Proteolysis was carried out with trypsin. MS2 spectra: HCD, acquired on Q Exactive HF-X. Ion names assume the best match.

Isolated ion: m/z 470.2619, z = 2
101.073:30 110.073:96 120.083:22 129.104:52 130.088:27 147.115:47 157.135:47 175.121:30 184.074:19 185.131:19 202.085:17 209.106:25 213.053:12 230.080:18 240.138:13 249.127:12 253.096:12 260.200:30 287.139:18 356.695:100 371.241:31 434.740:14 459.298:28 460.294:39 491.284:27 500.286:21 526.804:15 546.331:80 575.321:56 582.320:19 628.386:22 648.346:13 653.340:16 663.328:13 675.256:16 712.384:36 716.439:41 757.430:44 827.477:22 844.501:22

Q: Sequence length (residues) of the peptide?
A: Its length is 9 residues.

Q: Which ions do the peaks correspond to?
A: 101.073 -> a2; 110.073 -> imm. H; 175.121 -> y1; 356.695 -> y6++; 434.740 -> y8++; 460.294 -> y4; 575.321 -> y5; 712.384 -> y6

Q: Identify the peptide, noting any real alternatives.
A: AGVHDTAIR
Probability: 0.99
Competing matches: n/a